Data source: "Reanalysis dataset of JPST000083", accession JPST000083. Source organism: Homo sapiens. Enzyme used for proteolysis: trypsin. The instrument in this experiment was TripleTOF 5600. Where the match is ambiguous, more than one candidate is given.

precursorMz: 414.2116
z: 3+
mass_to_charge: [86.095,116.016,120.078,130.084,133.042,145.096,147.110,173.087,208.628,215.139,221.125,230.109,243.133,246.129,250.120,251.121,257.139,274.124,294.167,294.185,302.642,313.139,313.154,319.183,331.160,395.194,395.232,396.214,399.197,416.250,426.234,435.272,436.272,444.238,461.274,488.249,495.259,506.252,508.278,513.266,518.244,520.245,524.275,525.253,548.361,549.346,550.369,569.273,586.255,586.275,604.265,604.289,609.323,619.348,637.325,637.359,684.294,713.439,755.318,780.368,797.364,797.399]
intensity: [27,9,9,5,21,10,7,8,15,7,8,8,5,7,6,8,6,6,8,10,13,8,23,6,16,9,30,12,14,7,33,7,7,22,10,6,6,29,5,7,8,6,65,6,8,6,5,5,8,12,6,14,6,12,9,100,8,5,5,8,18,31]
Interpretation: TAGTIC[Carbamidomethyl]LETFK [confident]
Mods: carbamidomethylation on C6; Molecular formula: C54H89N13O18S; Precursor mass error: -3.2 ppm; Intensity explained: 64%; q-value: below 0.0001; Order not fixed by the main ion series: T1-T4
Peak assignments:
m/z 86.095: imm L/I
m/z 120.078: imm F
m/z 130.084: y1-NH3
m/z 133.042: imm C(cam)
m/z 145.096: a2
m/z 147.110: y1
m/z 215.139: int. TI
m/z 246.129: int. IC[Carbamidomethyl]-CO
m/z 274.124: int. IC[Carbamidomethyl]
m/z 294.185: y2
m/z 313.154: b4-H2O
m/z 319.183: y5++
m/z 331.160: b4
m/z 395.232: y3
m/z 399.197: y6++
m/z 416.250: a5
m/z 426.234: b5-H2O
m/z 444.238: b5
m/z 506.252: y4-H2O
m/z 524.275: y4
m/z 586.275: b6-H2O
m/z 604.265: b6
m/z 619.348: y5-H2O
m/z 637.359: y5
m/z 780.368: y6-NH3
m/z 797.399: y6